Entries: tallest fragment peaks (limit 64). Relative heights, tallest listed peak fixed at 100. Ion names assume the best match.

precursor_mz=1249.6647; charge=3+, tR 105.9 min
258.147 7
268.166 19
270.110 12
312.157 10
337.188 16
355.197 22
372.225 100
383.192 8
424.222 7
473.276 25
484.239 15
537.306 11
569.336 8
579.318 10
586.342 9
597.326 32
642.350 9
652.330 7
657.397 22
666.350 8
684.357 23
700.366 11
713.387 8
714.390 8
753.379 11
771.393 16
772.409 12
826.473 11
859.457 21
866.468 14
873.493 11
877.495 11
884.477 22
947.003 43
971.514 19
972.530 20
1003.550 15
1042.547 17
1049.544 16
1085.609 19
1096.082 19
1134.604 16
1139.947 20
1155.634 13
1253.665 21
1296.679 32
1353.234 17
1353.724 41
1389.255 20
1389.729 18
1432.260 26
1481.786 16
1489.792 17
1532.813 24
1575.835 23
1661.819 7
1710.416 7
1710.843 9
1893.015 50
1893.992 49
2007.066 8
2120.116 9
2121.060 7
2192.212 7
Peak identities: 372.225 (y3); 473.276 (y4); 657.397 (y6); 859.457 (y8); 972.530 (y9); 1085.609 (y10); 1353.724 (y12); 1481.786 (y13); 1893.015 (y17); 947.003 (y17++); 1003.550 (y18++); 2120.116 (y19); 1096.082 (y20++); 1296.679 (y24++); 1353.234 (y25++); 1432.260 (y27++); 1575.835 (y30++); 1139.947 (y33+++); 484.239 (b5); 597.326 (b6); 684.357 (b7); 771.393 (b8); 884.477 (b9); 971.514 (b10); 1042.547 (b11); 1155.634 (b12); 258.147 (y2-NH3); 355.197 (y3-NH3); 569.336 (y5-NH3); 312.157 (b3-H2O); 579.318 (b6-H2O); 666.350 (b7-H2O); 753.379 (b8-H2O); 866.468 (b9-H2O); 268.166 (PGL internal); 270.110 (DPG internal); 383.192 (DPGL internal)
Best candidate: LTDPGLSSLSALSSQVANLPNTVQHMLLSDALTPQK (99%)
PTMs: none | Formula: C162H272N44O55S | Error: +4.3 ppm | Bond coverage: 21 of 35 | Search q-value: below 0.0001 | Taxon: Mus musculus | Order taken from the database: L1-D3, P4-G5, S13-V16, P20-V23, H25-M26, S29-D30, A31-L32, P34-K36

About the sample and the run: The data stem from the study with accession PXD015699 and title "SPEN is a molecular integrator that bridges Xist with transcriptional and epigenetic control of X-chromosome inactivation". The sample under study is from Mus musculus. The sample: material: nuclear extract; extract: GFP-trap immunoprecipitate. Digestion enzyme: trypsin. The spectra come from Q Exactive HF-X, and fragmentation was by HCD.